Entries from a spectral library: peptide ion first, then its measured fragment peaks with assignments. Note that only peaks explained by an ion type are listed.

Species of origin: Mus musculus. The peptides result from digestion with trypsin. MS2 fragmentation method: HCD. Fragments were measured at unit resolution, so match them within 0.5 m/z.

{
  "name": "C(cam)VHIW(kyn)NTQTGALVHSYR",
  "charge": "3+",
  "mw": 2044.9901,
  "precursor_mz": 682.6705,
  "mz": [562.23, 902.49, 661.31, 397.19, 774.40, 676.88, 673.97, 596.49, 425.23, 281.72, 903.48, 563.32, 458.44, 662.33, 331.40, 510.29, 502.29, 845.42, 232.12, 1003.50, 814.33, 452.01, 637.10, 664.99, 825.59, 175.18, 775.42, 110.13, 700.29, 769.09, 894.43, 601.43, 398.22, 573.02],
  "intensity": [100.0, 77.3, 72.5, 57.5, 49.8, 49.4, 48.5, 42.9, 38.3, 38.2, 36.8, 36.6, 36.5, 35.5, 32.0, 31.9, 26.5, 26.4, 26.2, 25.5, 25.0, 23.5, 23.2, 22.8, 22.6, 22.3, 22.0, 21.0, 20.0, 20.0, 19.7, 17.7, 17.0, 14.9],
  "label": ["y4", "y8", "y5", "b3", "y6", "precursor-H2O^3+", "y12^2+", "y15^3+", "y3", "y4^2+", "y8 isotope", "y4 isotope", "b7^2+", "y5 isotope", "y5^2+", "b4", "y9^2+", "y7", "a2", "y9", "b6", "y8^2+", "b11^2+", "y12-H2O^2+", "y14^2+", "y1", "y6 isotope", "H immonium", "b5", "y13^2+", "y15^2+", "b10^2+", "b3 isotope", "b9^2+"]
}
Match confidence: 0.90